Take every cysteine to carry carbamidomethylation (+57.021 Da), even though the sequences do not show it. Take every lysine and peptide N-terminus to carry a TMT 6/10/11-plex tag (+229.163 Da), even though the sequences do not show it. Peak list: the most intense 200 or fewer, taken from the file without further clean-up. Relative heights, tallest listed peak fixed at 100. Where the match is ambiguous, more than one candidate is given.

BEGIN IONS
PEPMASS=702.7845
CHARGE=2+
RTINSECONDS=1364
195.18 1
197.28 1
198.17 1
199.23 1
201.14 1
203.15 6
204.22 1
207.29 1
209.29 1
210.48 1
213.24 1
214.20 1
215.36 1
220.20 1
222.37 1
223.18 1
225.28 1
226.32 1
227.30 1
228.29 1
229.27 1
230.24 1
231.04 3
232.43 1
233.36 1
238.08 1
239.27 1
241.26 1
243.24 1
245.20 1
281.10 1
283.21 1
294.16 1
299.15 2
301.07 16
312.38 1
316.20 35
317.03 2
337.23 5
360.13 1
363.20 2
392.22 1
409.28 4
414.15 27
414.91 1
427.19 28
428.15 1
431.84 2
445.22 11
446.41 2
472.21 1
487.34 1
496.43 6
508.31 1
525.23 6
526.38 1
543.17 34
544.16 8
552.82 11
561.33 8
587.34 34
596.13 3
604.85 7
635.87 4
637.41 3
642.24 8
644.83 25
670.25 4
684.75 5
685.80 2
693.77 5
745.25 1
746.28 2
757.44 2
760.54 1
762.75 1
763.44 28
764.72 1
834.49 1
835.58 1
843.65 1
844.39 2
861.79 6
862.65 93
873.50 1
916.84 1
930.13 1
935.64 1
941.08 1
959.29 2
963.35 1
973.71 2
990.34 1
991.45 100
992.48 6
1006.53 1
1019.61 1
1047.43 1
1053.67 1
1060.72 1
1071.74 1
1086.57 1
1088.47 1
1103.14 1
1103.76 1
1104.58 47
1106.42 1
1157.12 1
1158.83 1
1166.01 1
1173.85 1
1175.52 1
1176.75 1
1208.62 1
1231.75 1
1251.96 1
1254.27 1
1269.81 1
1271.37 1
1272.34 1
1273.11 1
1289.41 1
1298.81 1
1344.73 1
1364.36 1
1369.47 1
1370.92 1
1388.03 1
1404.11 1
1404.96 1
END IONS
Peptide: SEDSDVELS[+79.9663]D
Match probability: 0.99
Could also be: none
Modifications: phosphorylation on S9
Elemental formula: C50[13C]4H87N11[15N]O29P
Error: +0.0 ppm
Intensity explained: 58%
Bonds covered: 5 of 9
Species: Homo sapiens
Neutral mass: 1403.554 Da
Residues whose order the peaks leave open: S1-D3, S4-D5, S9-D10
What each peak is:
m/z 991.45: b7+
m/z 1104.58: b8+
m/z 316.20: y3-H3PO4+
m/z 543.17: y4+
m/z 587.34: b9-H3PO4++
m/z 763.44: b5+
m/z 414.15: y3+
m/z 301.07: y2+
m/z 445.22: y4-H3PO4+
m/z 642.24: y5+
m/z 561.33: b3+
m/z 525.23: y4-H2O+
m/z 203.15: y2-H3PO4+
m/z 992.48: b7+ M+1
m/z 693.77: p-H2O++
m/z 526.38: y4-H2O+ M+1

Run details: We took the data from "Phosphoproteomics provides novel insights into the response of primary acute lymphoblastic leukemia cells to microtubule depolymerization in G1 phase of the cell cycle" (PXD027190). The sample under study is from Homo sapiens. Conditions of this sample: strain: ALL-5 primary acute lymphoblastic leukemia cells; material: cells (G1 phase, elutriated); health: acute lymphoblastic leukemia; medium: Iscove's Modified Dulbecco's Medium with supplements; extract: phosphopeptide enriched (TiO2 and Fe-NTA). Protease: trypsin. Instrument = Orbitrap Fusion Lumos. Fragments were measured at unit resolution, so match them within 0.5 m/z.